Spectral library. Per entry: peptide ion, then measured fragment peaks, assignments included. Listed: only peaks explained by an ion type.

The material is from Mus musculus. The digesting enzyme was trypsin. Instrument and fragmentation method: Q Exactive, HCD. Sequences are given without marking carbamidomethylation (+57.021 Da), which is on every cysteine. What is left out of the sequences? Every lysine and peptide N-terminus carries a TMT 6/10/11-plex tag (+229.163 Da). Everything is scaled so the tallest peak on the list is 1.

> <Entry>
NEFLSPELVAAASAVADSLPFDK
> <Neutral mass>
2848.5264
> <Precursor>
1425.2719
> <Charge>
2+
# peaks
199.107; 0.108 int PE-28,
227.103; 0.167 int PE,
230.170; 0.710 whole tag,
316.218; 0.044 a1,
340.187; 0.049 int PEL,
344.212; 0.304 b1,
376.275; 1.000 y1,
445.261; 0.314 a2,
473.256; 0.759 b2,
473.287; 0.046 y2-18,
491.303; 0.153 y2,
592.330; 0.225 a3,
620.324; 0.645 b3,
705.409; 0.037 a4,
733.407; 0.397 b4,
735.422; 0.584 y4,
792.443; 0.082 a5,
802.425; 0.091 b5-18,
820.441; 0.277 b5,
935.538; 0.100 y6,
1046.541; 0.198 b7,
1159.623; 0.046 b8,
1258.689; 0.030 b9
$$$$
Confidence in the match: high

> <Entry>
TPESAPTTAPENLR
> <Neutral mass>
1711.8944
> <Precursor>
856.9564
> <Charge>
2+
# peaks
158.093; 0.067 y1-17,
175.119; 0.215 y1,
199.108; 0.098 int PT,
227.103; 0.109 int PE,
230.171; 1.000 whole tag,
288.204; 0.035 y2,
303.223; 0.404 a1,
314.134; 0.032 int PES,
331.218; 0.646 b1,
341.146; 0.110 int PEN,
402.246; 0.121 y3,
454.231; 0.075 int PENL,
529.320; 0.066 a3,
557.315; 0.136 b3,
611.315; 0.097 y5-17,
616.352; 0.069 a4,
628.342; 0.112 y5,
644.347; 0.135 b4,
687.389; 0.059 a5,
699.377; 0.081 y6,
715.381; 0.143 b5,
800.428; 0.035 y7,
998.528; 0.301 y9,
1067.553; 0.033 b9-18,
1069.559; 0.078 y10,
1156.595; 0.104 y11,
1382.689; 0.286 y13
$$$$
Confidence in the match: high

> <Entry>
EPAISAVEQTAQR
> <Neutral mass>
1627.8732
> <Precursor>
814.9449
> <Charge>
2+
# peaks
141.102; 0.057 int PA-28,
158.093; 0.047 y1-17,
169.097; 0.119 int PA,
175.119; 0.204 y1,
230.170; 1.000 whole tag,
286.151; 0.058 y2-17,
331.218; 0.708 a1,
359.213; 0.801 b1,
374.214; 0.044 y3,
456.266; 0.073 b2,
475.263; 0.042 y4,
499.307; 0.067 a3,
527.303; 0.160 b3,
603.322; 0.132 y5,
612.391; 0.049 a4,
640.387; 0.092 b4,
727.419; 0.062 b5,
732.364; 0.043 y6,
798.456; 0.110 b6,
831.432; 0.043 y7,
897.529; 0.080 b7,
902.469; 0.065 y8,
989.501; 0.144 y9,
1026.566; 0.071 b8,
1102.586; 0.045 y10,
1253.653; 0.038 y12-17,
1270.677; 0.471 y12
$$$$
Confidence in the match: high

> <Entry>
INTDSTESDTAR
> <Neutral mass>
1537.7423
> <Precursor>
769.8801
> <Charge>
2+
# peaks
158.092; 0.093 y1-17,
175.119; 0.432 y1,
230.170; 1.000 whole tag,
246.156; 0.093 y2,
315.259; 0.304 a1,
343.255; 0.146 b1,
347.203; 0.745 y3,
549.262; 0.079 y5,
673.371; 0.290 b4,
678.303; 0.067 y6,
866.386; 0.322 y8,
990.502; 0.087 b7,
1192.550; 0.126 b9
$$$$
Confidence in the match: high